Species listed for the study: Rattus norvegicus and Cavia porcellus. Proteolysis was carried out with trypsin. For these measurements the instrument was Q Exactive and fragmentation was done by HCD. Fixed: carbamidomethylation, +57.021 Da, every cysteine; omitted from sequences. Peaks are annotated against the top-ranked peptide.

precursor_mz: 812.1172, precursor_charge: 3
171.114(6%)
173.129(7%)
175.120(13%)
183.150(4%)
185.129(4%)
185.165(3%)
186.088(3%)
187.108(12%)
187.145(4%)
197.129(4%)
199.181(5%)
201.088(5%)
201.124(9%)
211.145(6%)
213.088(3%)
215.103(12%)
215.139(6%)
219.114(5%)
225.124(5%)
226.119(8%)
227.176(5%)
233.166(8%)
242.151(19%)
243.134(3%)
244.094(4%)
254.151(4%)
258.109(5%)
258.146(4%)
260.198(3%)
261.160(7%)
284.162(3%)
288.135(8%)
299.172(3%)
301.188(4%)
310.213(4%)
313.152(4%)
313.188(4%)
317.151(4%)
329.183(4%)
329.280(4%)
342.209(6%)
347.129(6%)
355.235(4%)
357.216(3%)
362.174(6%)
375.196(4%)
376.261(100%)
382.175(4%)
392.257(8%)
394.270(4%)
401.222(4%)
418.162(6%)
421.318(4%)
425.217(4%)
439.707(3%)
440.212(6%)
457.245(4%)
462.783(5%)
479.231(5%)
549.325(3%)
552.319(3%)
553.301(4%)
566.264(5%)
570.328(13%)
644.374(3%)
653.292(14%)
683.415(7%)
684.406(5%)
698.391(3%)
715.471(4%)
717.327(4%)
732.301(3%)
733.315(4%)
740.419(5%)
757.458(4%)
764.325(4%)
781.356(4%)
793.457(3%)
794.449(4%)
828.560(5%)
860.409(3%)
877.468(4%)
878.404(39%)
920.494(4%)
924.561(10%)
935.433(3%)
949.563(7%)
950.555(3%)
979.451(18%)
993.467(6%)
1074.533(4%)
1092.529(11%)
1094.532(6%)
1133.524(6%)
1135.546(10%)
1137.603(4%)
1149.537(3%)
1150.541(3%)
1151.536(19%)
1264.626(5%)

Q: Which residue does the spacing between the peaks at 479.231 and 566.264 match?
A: Measured gap 87.033 versus residue mass 87.032: a match to serine (S).

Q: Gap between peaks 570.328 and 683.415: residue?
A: With a residue mass of 113.084, leucine or isoleucine (L/I) matches the gap of 113.087.

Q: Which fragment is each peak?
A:
m/z 479.23: y4
m/z 566.26: y5
m/z 653.29: y6
m/z 781.36: y7
m/z 878.40: y8
m/z 439.71: y8^2+
m/z 979.45: y9
m/z 1092.53: y10
m/z 242.15: b2
m/z 313.19: b3
m/z 457.25: b5
m/z 570.33: b6
m/z 683.42: b7
m/z 924.56: b9
m/z 201.12: y2-17
m/z 301.19: y3-18
m/z 764.33: y7-17
m/z 382.18: y7-18^2+
m/z 860.41: y8-18
m/z 1074.53: y10-18
m/z 225.12: b2-17
m/z 440.21: b5-17
m/z 552.32: b6-18
m/z 553.30: b6-17
m/z 793.46: b8-18
m/z 794.45: b8-17
m/z 258.15: SGI internal
m/z 313.15: PQS internal
m/z 329.18: ASGI internal
m/z 355.24: ILQ internal

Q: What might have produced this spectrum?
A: IQASGILQLFASLLTPQSSCTAK
Reliability: 90%

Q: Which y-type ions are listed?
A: y4, y5, y6, y7, y8, y9 and y10.

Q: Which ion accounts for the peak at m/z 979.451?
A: The signal at m/z 979.451 corresponds to y9, namely the last 9 residues (TPQSSCTAK), charge 1+.